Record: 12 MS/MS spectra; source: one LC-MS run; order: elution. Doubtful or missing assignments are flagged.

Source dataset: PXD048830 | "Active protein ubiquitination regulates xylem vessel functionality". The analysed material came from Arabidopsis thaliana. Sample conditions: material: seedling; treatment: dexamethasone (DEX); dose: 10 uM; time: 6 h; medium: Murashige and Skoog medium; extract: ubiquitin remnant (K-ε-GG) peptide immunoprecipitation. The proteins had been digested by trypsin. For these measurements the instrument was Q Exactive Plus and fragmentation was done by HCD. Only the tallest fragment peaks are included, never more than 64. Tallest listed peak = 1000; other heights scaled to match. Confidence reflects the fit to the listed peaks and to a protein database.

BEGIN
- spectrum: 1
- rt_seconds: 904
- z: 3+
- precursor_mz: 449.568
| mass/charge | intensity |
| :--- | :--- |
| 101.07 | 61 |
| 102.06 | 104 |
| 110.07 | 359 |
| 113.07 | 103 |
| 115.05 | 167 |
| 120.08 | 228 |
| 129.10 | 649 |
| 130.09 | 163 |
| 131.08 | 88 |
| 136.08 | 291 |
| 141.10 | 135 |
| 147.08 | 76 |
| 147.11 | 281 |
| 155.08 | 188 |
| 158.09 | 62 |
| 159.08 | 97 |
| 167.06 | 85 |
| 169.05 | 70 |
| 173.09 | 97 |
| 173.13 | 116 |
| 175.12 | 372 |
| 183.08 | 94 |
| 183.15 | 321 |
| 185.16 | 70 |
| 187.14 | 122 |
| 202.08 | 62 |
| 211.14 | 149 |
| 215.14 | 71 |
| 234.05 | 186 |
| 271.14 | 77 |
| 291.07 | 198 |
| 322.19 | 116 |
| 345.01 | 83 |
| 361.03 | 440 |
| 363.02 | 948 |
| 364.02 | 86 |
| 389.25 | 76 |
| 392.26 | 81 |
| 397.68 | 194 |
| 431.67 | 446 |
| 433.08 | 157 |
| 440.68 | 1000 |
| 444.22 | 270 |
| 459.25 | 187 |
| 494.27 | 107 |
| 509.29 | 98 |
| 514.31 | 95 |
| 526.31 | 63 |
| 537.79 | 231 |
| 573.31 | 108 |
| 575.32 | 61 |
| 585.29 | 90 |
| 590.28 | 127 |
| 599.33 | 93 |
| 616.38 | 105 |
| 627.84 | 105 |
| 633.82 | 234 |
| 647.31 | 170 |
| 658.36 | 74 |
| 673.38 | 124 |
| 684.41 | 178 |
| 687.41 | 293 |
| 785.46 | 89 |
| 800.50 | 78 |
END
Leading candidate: EAASSNIFK[GG]HK isolated at M+1 (prob. 90%)
Precursor neutral mass: 1345.682 Da (M+1 peak)
Stretches of unproven order: E1-A2, S5-I7, K9-H10
Identified fragments: 102.06 (a1), 110.07 (Imm-H), 120.08 (Imm-F), 129.10 (y1-H2O), 130.09 (y1-NH3), 147.11 (y1), 173.09 (a2), 183.08 (b2-H2O), 494.27 (y7++), 509.29 (y3-NH3), 526.31 (y3), 537.79 (y8++), 573.31 (y9++), 673.38 (y4)

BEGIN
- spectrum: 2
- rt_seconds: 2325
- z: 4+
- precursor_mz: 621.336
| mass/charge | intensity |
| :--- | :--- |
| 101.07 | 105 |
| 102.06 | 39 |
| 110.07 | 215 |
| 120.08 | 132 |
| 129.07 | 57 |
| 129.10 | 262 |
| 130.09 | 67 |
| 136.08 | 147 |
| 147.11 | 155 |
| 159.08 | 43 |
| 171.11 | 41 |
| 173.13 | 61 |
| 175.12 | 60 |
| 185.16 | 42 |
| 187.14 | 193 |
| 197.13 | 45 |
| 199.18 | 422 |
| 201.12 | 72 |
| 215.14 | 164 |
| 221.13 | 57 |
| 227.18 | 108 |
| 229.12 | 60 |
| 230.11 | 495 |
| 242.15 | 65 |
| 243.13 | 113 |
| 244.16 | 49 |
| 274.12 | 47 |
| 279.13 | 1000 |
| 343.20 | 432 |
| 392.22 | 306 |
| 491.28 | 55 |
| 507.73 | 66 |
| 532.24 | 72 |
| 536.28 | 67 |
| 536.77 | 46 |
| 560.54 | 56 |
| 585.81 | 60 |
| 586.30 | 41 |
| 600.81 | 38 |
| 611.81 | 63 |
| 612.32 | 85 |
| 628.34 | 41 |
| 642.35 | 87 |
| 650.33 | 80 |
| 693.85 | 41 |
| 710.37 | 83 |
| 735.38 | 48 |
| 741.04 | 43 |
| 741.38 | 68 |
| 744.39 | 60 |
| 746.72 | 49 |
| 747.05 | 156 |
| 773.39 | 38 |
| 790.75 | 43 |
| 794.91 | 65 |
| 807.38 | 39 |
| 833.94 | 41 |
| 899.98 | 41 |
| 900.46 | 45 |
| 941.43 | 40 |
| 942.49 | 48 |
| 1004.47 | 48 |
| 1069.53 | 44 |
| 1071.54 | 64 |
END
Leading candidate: LIQSK[GG]TDGK[GG]LVELNSHGSLSK (prob. 70%)
Precursor neutral mass: 2481.315 Da
Identified fragments: 101.07 (Imm-Q), 102.06 (Imm-E), 110.07 (Imm-H), 129.10 (y1-H2O), 130.09 (y1-NH3), 147.11 (y1), 199.18 (a2), 227.18 (b2), 491.28 (y5), 536.28 (y10++), 585.81 (y11++), 628.34 (y6), 642.35 (y12++), 899.98 (y16++), 900.46 (b7), 942.49 (y9), 1071.54 (y10)

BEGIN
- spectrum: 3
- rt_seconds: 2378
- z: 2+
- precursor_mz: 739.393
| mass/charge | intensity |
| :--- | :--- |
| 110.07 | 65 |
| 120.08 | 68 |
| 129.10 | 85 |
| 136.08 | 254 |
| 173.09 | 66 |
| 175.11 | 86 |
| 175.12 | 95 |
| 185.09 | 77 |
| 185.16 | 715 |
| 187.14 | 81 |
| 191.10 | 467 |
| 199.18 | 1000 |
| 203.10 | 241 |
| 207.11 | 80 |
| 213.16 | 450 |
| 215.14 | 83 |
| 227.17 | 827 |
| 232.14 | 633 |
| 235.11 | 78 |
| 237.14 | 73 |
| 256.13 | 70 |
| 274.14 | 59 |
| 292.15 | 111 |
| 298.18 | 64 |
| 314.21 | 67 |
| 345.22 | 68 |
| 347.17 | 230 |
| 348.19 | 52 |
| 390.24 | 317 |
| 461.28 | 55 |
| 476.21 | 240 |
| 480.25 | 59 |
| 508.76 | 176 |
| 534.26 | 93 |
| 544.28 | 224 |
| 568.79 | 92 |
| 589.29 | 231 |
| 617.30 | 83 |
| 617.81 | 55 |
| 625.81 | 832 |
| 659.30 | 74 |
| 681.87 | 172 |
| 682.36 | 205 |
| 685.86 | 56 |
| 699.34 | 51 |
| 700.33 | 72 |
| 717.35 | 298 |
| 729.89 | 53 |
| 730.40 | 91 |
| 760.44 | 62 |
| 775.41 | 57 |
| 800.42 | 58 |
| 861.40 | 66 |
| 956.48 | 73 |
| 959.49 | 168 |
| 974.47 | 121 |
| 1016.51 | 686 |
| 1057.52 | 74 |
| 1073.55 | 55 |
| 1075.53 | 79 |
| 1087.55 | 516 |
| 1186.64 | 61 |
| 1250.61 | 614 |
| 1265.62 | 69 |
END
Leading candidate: IVTDEK[GG]ATTLTTA (prob. 99%)
Precursor neutral mass: 1476.771 Da
Stretches of unproven order: I1-V2, D4-K6, A7-T9, T12-A13
Identified fragments: 173.09 (y2-H2O), 185.16 (a2), 191.10 (y2), 213.16 (b2), 274.14 (y3-H2O), 292.15 (y3), 314.21 (b3), 685.86 (b12-H2O++), 730.40 (p-H2O++), 800.42 (b6), 1073.55 (b9), 1186.64 (b10), 1265.62 (y11)

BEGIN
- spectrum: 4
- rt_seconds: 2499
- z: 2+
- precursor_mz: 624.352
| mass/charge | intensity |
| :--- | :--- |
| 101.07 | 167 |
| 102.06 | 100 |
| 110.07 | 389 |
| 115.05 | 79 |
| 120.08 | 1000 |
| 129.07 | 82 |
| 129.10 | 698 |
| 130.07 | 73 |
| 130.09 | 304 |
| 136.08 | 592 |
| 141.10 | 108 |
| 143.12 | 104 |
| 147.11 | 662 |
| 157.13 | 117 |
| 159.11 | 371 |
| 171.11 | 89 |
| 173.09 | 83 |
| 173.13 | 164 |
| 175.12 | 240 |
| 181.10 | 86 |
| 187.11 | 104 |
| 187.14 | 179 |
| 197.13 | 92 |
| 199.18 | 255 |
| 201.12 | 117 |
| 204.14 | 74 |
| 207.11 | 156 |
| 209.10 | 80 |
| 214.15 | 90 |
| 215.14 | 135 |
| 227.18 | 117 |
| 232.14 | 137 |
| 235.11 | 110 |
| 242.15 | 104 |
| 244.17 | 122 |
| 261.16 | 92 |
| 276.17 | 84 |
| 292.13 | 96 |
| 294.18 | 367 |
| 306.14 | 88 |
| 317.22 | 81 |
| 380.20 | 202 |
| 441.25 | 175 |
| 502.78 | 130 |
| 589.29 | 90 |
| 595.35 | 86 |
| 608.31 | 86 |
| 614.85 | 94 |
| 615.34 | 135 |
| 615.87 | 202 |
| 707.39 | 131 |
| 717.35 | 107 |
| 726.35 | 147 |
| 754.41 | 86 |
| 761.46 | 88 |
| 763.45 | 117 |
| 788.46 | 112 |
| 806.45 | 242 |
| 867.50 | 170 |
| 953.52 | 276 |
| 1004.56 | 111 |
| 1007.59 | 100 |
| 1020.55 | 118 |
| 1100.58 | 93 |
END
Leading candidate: K[GG]HLDVVFFK isolated at M+1 (prob. 99%)
Precursor neutral mass: 1246.689 Da (M+1 peak)
Stretches of unproven order: none
Identified fragments: 110.07 (Imm-H), 120.08 (Imm-F), 129.10 (y1-H2O), 130.09 (y1-NH3), 147.11 (y1), 276.17 (y2-H2O), 294.18 (y2), 380.20 (b2), 441.25 (y3), 502.78 (y8++), 608.31 (b4), 614.85 (p-H2O++), 615.34 (p-NH3++), 707.39 (b5), 754.41 (y6), 806.45 (b6), 867.50 (y7), 953.52 (b7), 1004.56 (y8), 1100.58 (b8)

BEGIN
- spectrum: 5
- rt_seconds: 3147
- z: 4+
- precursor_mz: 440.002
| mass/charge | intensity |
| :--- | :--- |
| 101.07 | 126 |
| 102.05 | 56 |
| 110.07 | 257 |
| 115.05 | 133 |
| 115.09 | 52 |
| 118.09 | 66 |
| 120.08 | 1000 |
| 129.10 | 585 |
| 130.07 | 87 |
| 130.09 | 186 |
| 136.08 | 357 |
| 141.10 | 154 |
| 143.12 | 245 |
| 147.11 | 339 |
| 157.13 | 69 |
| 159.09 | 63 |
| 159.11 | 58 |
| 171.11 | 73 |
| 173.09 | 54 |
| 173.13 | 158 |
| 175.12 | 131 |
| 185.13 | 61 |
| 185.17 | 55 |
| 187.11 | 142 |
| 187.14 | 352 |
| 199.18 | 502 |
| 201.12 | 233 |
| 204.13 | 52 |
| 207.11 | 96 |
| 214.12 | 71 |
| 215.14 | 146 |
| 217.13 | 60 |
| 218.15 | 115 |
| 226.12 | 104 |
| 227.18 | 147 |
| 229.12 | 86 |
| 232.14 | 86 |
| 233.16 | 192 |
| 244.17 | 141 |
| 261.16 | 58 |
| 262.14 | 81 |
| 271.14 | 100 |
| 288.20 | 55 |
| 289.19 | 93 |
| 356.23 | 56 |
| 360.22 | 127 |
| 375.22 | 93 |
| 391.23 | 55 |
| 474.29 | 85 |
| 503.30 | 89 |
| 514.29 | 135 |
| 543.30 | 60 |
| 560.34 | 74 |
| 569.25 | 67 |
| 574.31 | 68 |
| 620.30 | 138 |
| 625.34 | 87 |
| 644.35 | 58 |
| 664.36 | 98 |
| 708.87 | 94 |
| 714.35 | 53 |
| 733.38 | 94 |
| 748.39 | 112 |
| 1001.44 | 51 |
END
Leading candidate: LLIEK[GG]DDLKDVAAAK isolated at M+1 (prob. 60%); else LLIEKDDLK[GG]DVAAAK isolated at M+1 (prob. 35%)
Precursor neutral mass: 1755.979 Da (M+1 peak)
Identified fragments (top candidate): 102.05 (Imm-E), 129.10 (y1-H2O), 130.09 (y1-NH3), 147.11 (y1), 199.18 (a2), 201.12 (y2-NH3), 214.12 (internal AAA), 218.15 (y2), 227.18 (b2), 289.19 (y3), 360.22 (y4), 574.31 (y6), 644.35 (y11++), 708.87 (y12++)

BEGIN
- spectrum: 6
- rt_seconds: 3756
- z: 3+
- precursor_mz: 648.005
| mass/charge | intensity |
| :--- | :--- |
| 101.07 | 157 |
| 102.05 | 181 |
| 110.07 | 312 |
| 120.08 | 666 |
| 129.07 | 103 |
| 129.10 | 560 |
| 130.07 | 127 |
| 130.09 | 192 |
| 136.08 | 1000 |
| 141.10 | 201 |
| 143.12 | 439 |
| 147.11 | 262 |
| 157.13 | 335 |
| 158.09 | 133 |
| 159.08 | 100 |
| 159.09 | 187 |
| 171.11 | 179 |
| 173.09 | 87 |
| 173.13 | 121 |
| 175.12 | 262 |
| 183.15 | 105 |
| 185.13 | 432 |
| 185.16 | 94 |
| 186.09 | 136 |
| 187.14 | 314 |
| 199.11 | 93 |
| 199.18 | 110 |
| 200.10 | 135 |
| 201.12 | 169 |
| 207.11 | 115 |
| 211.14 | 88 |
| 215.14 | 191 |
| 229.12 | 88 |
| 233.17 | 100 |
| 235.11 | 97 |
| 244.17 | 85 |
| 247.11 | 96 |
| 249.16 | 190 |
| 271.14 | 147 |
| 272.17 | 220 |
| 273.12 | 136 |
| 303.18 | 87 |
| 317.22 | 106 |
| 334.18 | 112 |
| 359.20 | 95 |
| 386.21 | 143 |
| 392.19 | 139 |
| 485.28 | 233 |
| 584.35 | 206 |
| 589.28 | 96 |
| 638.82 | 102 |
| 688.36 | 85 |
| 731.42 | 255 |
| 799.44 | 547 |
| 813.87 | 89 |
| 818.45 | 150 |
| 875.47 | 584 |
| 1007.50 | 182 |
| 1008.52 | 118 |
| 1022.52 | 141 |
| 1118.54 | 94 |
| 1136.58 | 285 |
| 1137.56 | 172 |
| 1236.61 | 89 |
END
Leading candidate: IALYGSTVETTDMK[GG]GLK isolated at M+1 (prob. 75%)
Precursor neutral mass: 1940.993 Da (M+1 peak)
Identified fragments: 102.05 (Imm-E), 129.10 (y1-H2O), 130.09 (y1-NH3), 136.08 (Imm-Y), 147.11 (y1), 157.13 (a2), 185.13 (b2), 317.22 (y3), 334.18 (internal LYG), 688.36 (b7-H2O), 813.87 (y14-NH3++), 1007.50 (y8), 1118.54 (y9-H2O), 1136.58 (b11)

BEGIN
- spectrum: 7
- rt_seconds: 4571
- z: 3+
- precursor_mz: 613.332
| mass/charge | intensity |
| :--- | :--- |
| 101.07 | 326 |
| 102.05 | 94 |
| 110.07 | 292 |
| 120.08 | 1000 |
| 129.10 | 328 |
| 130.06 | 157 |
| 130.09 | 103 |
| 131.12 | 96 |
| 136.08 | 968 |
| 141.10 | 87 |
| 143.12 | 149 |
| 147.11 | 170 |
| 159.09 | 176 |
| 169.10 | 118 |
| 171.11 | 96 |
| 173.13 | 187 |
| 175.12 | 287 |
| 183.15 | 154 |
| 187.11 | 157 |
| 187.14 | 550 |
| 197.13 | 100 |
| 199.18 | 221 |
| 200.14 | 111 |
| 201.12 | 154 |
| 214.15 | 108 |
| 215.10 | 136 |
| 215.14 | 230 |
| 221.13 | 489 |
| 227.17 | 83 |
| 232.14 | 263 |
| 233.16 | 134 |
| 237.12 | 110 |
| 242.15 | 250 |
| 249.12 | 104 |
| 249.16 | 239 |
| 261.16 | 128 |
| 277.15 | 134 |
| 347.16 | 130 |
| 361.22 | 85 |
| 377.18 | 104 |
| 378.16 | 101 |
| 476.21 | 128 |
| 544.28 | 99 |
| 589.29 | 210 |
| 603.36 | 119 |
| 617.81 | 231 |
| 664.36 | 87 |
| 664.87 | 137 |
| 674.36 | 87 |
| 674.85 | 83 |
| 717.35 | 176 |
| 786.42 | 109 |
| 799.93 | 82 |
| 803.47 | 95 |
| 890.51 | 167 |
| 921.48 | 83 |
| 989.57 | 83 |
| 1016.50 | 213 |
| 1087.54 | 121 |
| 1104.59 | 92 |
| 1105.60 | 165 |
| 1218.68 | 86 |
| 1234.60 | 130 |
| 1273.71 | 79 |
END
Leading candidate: VDYLQIDVSSIK[GG]SVR isolated at M+2 (prob. 50%); else VDYLQ[Deamidated]IDVSSIK[GG]SVR isolated at M+1 (prob. 35%)
Precursor neutral mass: 1836.974 Da (M+2 peak)
Identified fragments (top candidate): 101.07 (Imm-Q), 136.08 (Imm-Y), 175.12 (y1), 187.11 (a2), 215.10 (b2), 361.22 (y3), 378.16 (b3), 603.36 (y4), 664.36 (y11-H2O++), 664.87 (y11-NH3++), 803.47 (y6), 890.51 (y7), 989.57 (y8), 1016.50 (b9-NH3), 1104.59 (y9), 1105.60 (y9 M+1)

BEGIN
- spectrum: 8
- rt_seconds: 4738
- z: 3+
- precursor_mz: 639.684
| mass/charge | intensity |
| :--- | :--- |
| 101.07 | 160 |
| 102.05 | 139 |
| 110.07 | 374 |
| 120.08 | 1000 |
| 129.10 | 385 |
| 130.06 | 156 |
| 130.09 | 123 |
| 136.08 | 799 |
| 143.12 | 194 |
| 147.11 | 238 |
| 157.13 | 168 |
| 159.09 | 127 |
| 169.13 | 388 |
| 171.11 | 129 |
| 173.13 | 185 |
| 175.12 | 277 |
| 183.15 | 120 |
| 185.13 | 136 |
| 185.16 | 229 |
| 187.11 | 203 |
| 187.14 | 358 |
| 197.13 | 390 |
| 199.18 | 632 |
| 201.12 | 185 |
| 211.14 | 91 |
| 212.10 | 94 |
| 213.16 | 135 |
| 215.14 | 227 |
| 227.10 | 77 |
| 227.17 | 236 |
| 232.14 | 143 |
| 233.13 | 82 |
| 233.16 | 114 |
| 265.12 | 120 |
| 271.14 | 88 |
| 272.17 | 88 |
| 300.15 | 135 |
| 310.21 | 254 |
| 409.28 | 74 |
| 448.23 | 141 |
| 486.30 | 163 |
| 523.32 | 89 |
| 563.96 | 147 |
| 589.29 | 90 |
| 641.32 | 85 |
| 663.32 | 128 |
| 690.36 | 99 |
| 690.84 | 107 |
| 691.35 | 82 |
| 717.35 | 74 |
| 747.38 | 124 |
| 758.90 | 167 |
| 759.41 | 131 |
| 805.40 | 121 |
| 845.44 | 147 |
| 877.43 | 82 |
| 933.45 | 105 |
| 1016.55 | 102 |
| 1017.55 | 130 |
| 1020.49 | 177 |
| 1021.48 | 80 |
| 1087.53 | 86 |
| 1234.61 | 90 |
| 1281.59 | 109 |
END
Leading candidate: ILPVIVNFSQDK[GG]SWR isolated at M+1 (prob. 99%)
Precursor neutral mass: 1916.030 Da (M+1 peak)
Stretches of unproven order: P3-V4, N7-F8, S13-W14
Identified fragments: 101.07 (Imm-Q), 120.08 (Imm-F), 159.09 (Imm-W), 175.12 (y1), 199.18 (a2), 227.17 (b2), 310.21 (internal LPV), 409.28 (internal PVIV), 448.23 (y3), 523.32 (internal PVIVN), 563.96 (y13+++), 690.36 (y4), 690.84 (y10++), 747.38 (y11++), 805.40 (y5), 845.44 (y13++), 933.45 (y6), 1020.49 (y7), 1281.59 (y9)

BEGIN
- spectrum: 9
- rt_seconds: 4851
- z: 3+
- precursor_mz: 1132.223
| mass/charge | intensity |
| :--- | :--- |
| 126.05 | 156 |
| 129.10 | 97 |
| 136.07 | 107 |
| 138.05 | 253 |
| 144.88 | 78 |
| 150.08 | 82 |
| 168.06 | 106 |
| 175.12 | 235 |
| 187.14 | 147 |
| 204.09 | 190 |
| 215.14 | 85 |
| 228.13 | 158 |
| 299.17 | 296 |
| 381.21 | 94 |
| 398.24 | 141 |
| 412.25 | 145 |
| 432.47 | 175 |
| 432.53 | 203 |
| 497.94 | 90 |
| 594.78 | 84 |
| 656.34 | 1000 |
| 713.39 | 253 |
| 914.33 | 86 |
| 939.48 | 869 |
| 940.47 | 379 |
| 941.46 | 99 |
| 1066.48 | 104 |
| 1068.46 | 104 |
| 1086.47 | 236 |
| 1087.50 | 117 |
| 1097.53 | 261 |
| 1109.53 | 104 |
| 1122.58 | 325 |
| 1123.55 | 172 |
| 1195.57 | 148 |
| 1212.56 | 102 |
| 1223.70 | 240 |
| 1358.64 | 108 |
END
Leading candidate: INALVATAQK[GG]VPEEGWTMQ[Deamidated]DGTPWPGNNVR (prob. 75%); else INALVATAQK[GG]VPEEGWTMQDGTPWPGNNVR isolated at M+1 (prob. 15%)
Precursor neutral mass: 3393.647 Da
Identified fragments (top candidate): 175.12 (y1), 228.13 (b2), 299.17 (b3), 398.24 (internal NALV), 412.25 (b4), 656.34 (y6), 939.48 (y8), 1086.47 (y19++), 1097.53 (y10), 1212.56 (y11), 1223.70 (b11)

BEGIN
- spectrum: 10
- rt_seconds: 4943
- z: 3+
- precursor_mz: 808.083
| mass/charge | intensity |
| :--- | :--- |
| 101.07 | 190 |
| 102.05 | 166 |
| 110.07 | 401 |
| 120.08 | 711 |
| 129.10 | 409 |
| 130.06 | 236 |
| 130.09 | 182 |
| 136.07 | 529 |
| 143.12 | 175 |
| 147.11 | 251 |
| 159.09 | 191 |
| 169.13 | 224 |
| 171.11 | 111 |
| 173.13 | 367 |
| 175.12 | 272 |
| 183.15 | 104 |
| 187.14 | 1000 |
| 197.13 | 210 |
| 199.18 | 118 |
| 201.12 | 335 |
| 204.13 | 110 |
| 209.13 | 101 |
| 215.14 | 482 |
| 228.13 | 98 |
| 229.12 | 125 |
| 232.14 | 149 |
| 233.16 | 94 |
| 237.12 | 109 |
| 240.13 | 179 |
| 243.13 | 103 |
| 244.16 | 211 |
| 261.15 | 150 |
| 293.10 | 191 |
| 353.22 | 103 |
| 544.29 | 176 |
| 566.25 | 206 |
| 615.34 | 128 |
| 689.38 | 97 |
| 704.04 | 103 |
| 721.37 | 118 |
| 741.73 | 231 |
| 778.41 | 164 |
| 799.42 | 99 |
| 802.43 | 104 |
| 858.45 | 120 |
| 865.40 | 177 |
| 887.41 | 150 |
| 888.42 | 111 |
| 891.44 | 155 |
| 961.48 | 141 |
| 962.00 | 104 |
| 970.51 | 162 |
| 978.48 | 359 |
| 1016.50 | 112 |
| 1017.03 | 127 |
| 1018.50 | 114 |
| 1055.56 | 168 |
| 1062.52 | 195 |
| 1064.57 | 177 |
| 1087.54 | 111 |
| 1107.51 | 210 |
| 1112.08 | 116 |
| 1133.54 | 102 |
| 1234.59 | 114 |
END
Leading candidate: TSPVFGNVVGSKFVFEETSFK[GG] isolated at M+2 (prob. 20%); else GYGFITFRDYVSTVRALQNSK (prob. 15%); else TSPVFGNVVGSK[GG]FVFEETSFK isolated at M+2 (prob. 10%)
Precursor neutral mass: 2421.227 Da (M+2 peak)
Identified fragments (top candidate): 102.05 (Imm-E), 120.08 (Imm-F), 261.15 (y1), 1018.50 (y17++)

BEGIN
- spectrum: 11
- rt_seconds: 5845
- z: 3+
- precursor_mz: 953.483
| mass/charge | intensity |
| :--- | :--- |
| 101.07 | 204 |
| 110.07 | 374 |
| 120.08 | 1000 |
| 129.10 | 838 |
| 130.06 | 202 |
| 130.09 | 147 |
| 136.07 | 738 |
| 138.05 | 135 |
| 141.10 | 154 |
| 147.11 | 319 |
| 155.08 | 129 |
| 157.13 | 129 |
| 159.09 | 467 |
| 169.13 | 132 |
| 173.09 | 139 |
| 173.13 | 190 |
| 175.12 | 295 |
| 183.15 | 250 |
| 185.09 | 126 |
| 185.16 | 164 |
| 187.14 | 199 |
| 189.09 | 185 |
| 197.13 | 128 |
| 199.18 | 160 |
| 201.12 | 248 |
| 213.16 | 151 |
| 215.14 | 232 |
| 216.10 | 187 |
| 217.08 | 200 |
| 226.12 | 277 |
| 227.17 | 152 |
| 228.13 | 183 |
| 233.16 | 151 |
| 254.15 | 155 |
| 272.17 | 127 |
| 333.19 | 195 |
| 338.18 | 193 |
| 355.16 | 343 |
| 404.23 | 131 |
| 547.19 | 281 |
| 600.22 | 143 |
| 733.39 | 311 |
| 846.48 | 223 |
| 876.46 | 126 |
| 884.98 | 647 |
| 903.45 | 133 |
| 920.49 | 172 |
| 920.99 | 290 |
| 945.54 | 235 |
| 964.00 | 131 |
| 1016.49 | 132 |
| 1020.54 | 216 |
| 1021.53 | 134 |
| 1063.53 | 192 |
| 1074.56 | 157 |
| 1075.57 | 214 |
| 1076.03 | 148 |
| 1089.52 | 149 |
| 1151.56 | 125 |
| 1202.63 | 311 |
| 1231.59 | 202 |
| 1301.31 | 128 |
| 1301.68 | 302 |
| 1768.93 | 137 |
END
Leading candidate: DTDNTAEALSAPQELVQEVLSK[GG]AWK isolated at M+1 (prob. 98%)
Precursor neutral mass: 2857.427 Da (M+1 peak)
Stretches of unproven order: D1-T2, D3-T5, A6-A8, P12-L15, Q17-E18, S21-K22
Identified fragments: 101.07 (Imm-Q), 129.10 (y1-H2O), 130.09 (y1-NH3), 147.11 (y1), 159.09 (Imm-W), 189.09 (a2), 217.08 (b2), 333.19 (y2), 355.16 (internal PQE), 404.23 (y3), 547.19 (b5), 600.22 (b6-H2O), 733.39 (y5), 846.48 (y6), 876.46 (y14-NH3++), 884.98 (y14++), 920.49 (y15++), 920.99 (y15++ M+1), 945.54 (y7), 964.00 (y16++), 1020.54 (y17++), 1202.63 (y9), 1301.68 (y10), 1768.93 (y14)

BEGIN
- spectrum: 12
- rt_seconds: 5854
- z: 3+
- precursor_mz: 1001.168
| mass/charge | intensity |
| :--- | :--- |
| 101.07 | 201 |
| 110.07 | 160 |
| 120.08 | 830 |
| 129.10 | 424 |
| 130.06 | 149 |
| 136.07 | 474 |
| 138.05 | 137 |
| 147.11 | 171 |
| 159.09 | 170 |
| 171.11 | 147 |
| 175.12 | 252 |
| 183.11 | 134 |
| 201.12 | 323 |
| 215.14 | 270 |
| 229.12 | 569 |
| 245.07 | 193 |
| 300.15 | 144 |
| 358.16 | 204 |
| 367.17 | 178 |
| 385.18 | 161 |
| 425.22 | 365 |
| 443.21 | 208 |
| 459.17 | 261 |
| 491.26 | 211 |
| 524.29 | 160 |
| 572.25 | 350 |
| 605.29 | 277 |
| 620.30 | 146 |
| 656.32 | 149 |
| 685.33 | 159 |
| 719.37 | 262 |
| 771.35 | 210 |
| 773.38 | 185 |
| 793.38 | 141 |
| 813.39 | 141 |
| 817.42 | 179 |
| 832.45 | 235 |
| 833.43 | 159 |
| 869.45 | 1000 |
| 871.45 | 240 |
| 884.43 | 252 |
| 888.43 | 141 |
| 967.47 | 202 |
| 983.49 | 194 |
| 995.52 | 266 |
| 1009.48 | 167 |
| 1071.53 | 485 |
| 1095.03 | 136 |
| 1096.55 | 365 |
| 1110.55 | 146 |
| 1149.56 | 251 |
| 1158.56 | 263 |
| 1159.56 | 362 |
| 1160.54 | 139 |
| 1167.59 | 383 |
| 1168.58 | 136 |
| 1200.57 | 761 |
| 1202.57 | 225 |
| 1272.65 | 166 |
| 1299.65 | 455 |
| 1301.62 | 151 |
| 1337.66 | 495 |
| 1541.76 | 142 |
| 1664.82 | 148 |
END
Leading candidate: IDVDELQAVAQEFK[GG]VEAMPTFVFMK isolated at M+2 (prob. 80%); else IDVDELQAVAQ[Deamidated]EFK[GG]VEAMPTFVFMK isolated at M+1 (prob. 20%)
Precursor neutral mass: 3000.482 Da (M+2 peak)
Identified fragments (top candidate): 101.07 (Imm-Q), 120.08 (Imm-F), 129.10 (y1-H2O), 147.11 (y1), 171.11 (internal AV), 201.12 (a2), 229.12 (b2), 245.07 (internal DE), 300.15 (internal VEA), 358.16 (internal DEL), 425.22 (y3), 443.21 (b4), 459.17 (internal DVDE), 524.29 (y4), 572.25 (b5), 685.33 (b6), 813.39 (b7), 869.45 (y7), 884.43 (b8), 983.49 (b9), 1071.53 (y9), 1149.56 (y19-NH3++), 1200.57 (y10), 1299.65 (y11), 1541.76 (y12)